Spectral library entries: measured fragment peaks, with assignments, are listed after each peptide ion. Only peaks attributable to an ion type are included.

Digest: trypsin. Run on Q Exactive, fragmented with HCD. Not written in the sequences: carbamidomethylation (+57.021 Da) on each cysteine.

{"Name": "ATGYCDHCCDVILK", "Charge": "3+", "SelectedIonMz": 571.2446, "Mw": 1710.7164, "MZ": [129.1022,130.0863,133.0429,136.0756,145.0971,147.1128,155.0809,173.0917,212.1029,260.1968,328.1870,373.2813,472.3495,660.2787,907.4319,1044.5027], "abundance": [1.000,0.562,0.105,0.693,0.578,0.790,0.201,0.232,0.207,0.607,0.224,0.156,0.134,0.122,0.178,0.119], "assignment": ["y1-H2O","y1-NH3","immonium C(cam)","immonium Y","a2","y1","b2-H2O","b2","b3-H2O","y2","int(DVI)","y3","y4","y10++","y7","y8"]}
Match probability: 0.99

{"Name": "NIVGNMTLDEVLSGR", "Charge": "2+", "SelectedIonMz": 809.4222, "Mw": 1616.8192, "MZ": [129.1020,157.0971,175.1184,183.1128,197.1269,200.1395,201.1236,215.1391,228.1342,232.1411,319.1727,327.2031,367.2002,432.2595,531.3270,660.3719,775.3948,800.4121,888.4766,989.5247,1120.5720,1234.6108,1291.6311,1390.7135], "abundance": [0.177,0.040,0.043,0.148,0.045,1.000,0.070,0.082,0.475,0.050,0.124,0.096,0.047,0.075,0.054,0.187,0.175,0.056,0.140,0.352,0.096,0.074,0.426,0.250], "assignment": ["int(VG-CO)","int(VG)","y1","int(LS-H2O)","int(TL-H2O)","a2","int(LS)","int(TL)","b2","y2","y3","b3","b4-NH3","y4","y5","y6","y7","prec-H2O++","y8","y9","y10","y11","y12","y13"]}
Match probability: 0.90

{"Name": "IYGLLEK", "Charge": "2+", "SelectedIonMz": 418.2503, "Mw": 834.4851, "MZ": [129.1027,130.0867,136.0760,147.1131,249.1603,258.1453,276.1563,284.1954,334.1755,389.2408,559.3444,722.4117], "abundance": [0.961,0.432,1.000,0.701,0.316,0.251,0.211,0.158,0.210,0.239,0.326,0.284], "assignment": ["y1-H2O","y1-NH3","immonium Y","y1","a2","y2-H2O","y2","int(GLL)","b3","y3","y5","y6"]}
Match probability: 0.98

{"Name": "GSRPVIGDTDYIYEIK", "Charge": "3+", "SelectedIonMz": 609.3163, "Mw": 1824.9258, "MZ": [129.1023,130.0862,136.0756,147.1127,260.1970,301.1613,371.2286,389.2370,406.1997,469.2890,497.2828,552.3022,665.3829,667.3929,782.4180,828.4445,943.4693,998.4931], "abundance": [0.644,0.296,1.000,0.423,0.440,0.305,0.340,0.118,0.189,0.238,0.529,0.559,0.192,0.141,0.304,0.212,0.173,0.343], "assignment": ["y1-H2O","y1-NH3","immonium Y","y1","y2","b3","y3-H2O","y3","int(IYE)","a5","b5","y4","y5","b7","b8","y6","y7","b10"]}
Match probability: 0.99

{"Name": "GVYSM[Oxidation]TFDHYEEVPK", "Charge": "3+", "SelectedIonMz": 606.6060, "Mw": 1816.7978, "MZ": [120.0810,129.1024,130.0862,136.0757,147.1122,157.0969,197.1288,223.1080,226.1543,244.1654,251.1044,253.0928,326.1713,343.2351,472.2777,559.2164,601.3243,831.3632,901.4390], "abundance": [0.198,1.000,0.082,0.867,0.212,0.107,0.036,0.072,0.196,0.873,0.038,0.132,0.039,0.054,0.070,0.037,0.043,0.037,0.074], "assignment": ["immonium F","a2","y1-NH3","immonium Y","y1","b2","int(VP)","int(YS-CO)","y2-H2O","y2","int(YS)","int(DH)","int(EVP)","y3","y4","int(HYEE)","y5","y13++","y7"]}
Match probability: 0.99

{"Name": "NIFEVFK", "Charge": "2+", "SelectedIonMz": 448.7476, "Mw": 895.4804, "MZ": [120.0810,129.1025,130.0864,147.1129,200.1395,201.1235,211.1080,219.1493,228.1344,229.1174,233.1648,247.1442,249.1234,261.1598,276.1703,277.1184,294.1815,358.1764,375.2021,376.1866,390.2033,393.2497,504.2825,522.2925,669.3610,782.4446], "abundance": [0.513,0.305,0.193,0.320,1.000,0.054,0.021,0.066,0.065,0.029,0.025,0.029,0.185,0.025,0.095,0.543,0.560,0.022,0.011,0.236,0.026,0.244,0.098,0.197,0.423,0.013], "assignment": ["immonium F","y1-H2O","y1-NH3","y1","a2","int(EV-CO)","b2-NH3","int(VF-CO)","b2","int(EV)","int(IF-CO)","int(VF)","int(FE-CO)","int(IF)","y2-H2O","int(FE)","y2","b3-NH3","b3","int(FEV)","int(IFE)","y3","y4-H2O","y4","y5","y6"]}
Match probability: 0.99